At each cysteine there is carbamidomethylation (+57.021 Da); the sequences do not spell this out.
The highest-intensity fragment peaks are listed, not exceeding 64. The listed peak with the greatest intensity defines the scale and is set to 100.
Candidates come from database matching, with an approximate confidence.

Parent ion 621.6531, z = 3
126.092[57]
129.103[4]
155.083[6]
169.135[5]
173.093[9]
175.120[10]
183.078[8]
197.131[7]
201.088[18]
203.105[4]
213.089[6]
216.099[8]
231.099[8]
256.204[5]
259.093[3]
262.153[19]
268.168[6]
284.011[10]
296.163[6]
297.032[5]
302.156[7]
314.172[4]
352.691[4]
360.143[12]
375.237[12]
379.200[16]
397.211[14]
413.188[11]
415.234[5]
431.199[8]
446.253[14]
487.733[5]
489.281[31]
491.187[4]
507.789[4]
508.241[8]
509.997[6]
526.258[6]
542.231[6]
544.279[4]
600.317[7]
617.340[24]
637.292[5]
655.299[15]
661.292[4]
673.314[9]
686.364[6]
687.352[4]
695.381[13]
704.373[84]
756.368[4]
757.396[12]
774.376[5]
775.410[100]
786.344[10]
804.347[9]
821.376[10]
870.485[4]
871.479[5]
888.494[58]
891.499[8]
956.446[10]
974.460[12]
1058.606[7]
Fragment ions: 175.120 -> y1, 262.153 -> y2, 375.237 -> y3, 489.281 -> y4, 617.340 -> y5, 704.373 -> y6, 352.691 -> y6++, 775.410 -> y7, 888.494 -> y8, 201.088 -> b2, 314.172 -> b3, 673.314 -> b6, 804.347 -> b7, 600.317 -> y5-NH3, 686.364 -> y6-H2O, 687.352 -> y6-NH3, 757.396 -> y7-H2O, 379.200 -> y7-H2O++, 870.485 -> y8-H2O, 183.078 -> b2-H2O, 296.163 -> b3-H2O, 397.211 -> b4-H2O, 526.258 -> b5-H2O, 655.299 -> b6-H2O, 786.344 -> b7-H2O, 173.093 -> a2, 203.105 -> internal TE-CO, 213.089 -> internal TE-H2O, 216.099 -> internal SQ, 231.099 -> internal TE, 259.093 -> internal EE, 360.143 -> internal TEE, 491.187 -> internal TEEM
Leading candidate: EALTEEMK[Carbamyl]LASQNISR
Assignment confidence: 99%
Mods: carbamylation on K8 | Chemical formula: C76H131N23O29S | Theoretical neutral mass: 1861.9204 Da | Error: +9.2 ppm | Taxon: Homo sapiens

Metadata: The sample comes from Homo sapiens. The enzyme used for digestion was trypsin. The method of fragmentation was HCD.